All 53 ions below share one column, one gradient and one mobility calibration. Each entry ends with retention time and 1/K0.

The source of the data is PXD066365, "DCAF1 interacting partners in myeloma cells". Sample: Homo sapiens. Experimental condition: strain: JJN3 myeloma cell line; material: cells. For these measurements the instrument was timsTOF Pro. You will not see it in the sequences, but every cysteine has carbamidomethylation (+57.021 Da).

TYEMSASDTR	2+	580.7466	37.0	0.902
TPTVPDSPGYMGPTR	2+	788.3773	61.7	1.023
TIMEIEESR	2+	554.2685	53.1	0.867
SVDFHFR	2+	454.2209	50.2	0.806
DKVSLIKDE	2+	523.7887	39.9	0.848
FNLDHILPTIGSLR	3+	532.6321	72.5	0.848
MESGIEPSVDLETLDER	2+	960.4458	88.4	1.129
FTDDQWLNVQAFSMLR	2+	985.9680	108.7	1.153
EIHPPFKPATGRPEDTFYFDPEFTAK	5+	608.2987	88.6	0.893
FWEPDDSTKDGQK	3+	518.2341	47.7	0.821
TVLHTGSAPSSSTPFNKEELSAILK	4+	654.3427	83.4	0.903
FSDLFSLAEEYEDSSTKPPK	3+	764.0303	98.8	0.969
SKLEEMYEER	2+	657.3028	46.2	0.949
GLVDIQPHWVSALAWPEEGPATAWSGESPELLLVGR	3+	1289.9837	114.0	1.176
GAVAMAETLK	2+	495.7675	51.2	0.830
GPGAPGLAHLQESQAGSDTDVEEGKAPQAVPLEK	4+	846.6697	70.4	0.994
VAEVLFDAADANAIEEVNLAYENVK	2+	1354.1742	109.1	1.381
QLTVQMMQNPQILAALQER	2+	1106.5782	100.4	1.279
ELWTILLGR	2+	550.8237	103.9	0.878
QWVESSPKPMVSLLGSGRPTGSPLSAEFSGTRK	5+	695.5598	88.4	0.974
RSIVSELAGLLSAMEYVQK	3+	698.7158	114.3	0.990
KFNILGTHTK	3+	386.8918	37.9	0.729
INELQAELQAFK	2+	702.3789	90.6	0.974
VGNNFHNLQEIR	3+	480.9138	50.4	0.773
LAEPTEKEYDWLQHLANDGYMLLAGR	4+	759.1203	111.3	0.973
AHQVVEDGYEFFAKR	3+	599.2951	66.5	0.861
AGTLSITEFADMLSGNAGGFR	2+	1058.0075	111.1	1.201
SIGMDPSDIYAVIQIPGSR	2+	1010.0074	106.6	1.159
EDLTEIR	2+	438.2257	46.6	0.807
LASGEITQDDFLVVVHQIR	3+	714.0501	96.2	0.972
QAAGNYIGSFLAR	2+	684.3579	84.2	0.968
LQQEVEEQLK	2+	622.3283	47.2	0.916
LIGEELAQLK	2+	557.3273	76.4	0.899
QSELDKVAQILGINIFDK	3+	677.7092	112.3	0.867
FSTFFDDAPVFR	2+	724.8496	99.2	0.963
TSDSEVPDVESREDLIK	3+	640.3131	65.3	0.891
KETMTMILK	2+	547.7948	48.4	0.869
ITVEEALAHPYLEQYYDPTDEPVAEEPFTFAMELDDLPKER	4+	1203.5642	112.5	1.027
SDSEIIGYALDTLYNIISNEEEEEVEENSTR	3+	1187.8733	119.0	1.122
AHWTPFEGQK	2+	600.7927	46.5	0.902
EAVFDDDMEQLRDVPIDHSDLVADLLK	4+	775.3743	107.4	0.955
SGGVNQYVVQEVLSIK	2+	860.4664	97.7	1.096
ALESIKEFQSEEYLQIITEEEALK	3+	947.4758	104.3	1.123
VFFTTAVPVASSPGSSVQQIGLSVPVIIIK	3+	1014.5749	111.8	1.195
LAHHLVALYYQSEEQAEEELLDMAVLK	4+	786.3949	109.3	0.964
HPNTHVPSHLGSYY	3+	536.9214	46.7	0.799
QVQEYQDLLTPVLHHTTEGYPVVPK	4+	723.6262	92.2	0.979
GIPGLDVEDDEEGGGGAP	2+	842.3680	87.7	1.017
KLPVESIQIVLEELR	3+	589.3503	105.7	0.871
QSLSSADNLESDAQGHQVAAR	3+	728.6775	52.9	0.932
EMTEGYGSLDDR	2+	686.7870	52.2	0.960
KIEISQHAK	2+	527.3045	11.6	0.854
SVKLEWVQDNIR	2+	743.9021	71.2	1.026